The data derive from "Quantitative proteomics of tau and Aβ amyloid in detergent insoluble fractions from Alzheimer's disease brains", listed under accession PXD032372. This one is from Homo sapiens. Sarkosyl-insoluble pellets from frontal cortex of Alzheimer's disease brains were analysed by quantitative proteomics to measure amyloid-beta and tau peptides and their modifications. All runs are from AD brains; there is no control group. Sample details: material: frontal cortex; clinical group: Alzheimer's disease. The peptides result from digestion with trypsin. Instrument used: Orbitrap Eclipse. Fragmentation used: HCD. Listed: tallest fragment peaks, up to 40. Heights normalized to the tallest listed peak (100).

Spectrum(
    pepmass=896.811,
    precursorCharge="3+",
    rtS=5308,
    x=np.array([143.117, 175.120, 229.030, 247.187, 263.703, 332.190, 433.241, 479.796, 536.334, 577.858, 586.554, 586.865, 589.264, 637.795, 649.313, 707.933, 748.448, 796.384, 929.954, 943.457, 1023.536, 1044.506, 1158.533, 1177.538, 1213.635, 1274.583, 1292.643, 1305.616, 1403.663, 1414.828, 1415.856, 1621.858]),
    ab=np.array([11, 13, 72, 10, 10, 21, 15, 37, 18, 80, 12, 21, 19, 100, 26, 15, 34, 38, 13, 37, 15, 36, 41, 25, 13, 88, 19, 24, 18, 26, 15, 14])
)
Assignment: LRVEHLPLLTIEPPSDSSVDLSDR
Reliability: strong
Alternative assignments: none
Modified residues: none
Formula: C117H194N32O40
Calculated mass: 2687.4130 Da
Share of listed intensity explained: 51%
Backbone bonds with an ion: 7 of 23
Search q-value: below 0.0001
Protein: IQ motif and SEC7 domain-containing protein 1 (IQSEC1, Q6DN90)
Residues: 372-395
Precursor neutral mass: 2687.411 Da
Order taken from the database: L1-L6, P7-L8, I11-E12, P14-D23
Interpreted peaks: y1 (175.12), y11 (1177.54), y11 2+ (589.26), y12 (1274.58), y12 2+ (637.80), b6 (748.45), b8 2+ (479.80), b9 2+ (536.33), b10 2+ (586.87), b12 (1414.83), b12 2+ (707.93), b10-H2O 2+ (577.86)